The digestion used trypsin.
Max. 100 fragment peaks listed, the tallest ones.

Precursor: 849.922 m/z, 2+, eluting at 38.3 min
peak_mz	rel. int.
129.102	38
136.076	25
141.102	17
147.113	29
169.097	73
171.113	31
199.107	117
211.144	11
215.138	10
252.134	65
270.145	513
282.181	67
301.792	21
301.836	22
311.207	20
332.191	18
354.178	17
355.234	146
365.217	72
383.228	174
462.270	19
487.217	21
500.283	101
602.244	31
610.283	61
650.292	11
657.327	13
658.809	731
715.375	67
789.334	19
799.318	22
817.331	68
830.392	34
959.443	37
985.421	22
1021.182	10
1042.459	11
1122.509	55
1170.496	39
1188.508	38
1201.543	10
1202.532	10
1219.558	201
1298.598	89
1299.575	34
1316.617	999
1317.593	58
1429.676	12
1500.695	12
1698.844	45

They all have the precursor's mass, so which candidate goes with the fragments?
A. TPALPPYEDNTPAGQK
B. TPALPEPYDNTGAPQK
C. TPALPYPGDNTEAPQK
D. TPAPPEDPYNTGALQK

A, which is TPALPPYEDNTPAGQK.

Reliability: confident
Ions assigned: y(12) (1316.617) | y(12)²⁺ (658.809) | b(3) (270.145) | y(11) (1219.558) | b(4) (383.228) | a(4) (355.234) | b(2) (199.107) | y(5) (500.283) | y(12)-H2O (1298.598) | int(PA) (169.097) | b(4)-H2O (365.217) | y(7) (715.375) | int(PAL) (282.181) | b(3)-H2O (252.134) | y(11)²⁺ (610.283) | y(10) (1122.509) | y(1)-H2O (129.102) | y(9) (959.443) | y(8) (830.392) | y(12)-NH3 (1299.575) | int(PPYED) (602.244) | a(2) (171.113) | y(1) (147.113) | Y immonium (136.076) | int(PPYE) (487.217) | b(5)-H2O (462.270) | y(3) (332.191) | int(PAGQ) (354.178) | int(PA-CO) (141.102) | y(13) (1429.676) | y(12)-NH3²⁺ (650.292) | int(LP) (211.144) | y(11)-NH3 (1202.532) | y(11)-H2O (1201.543)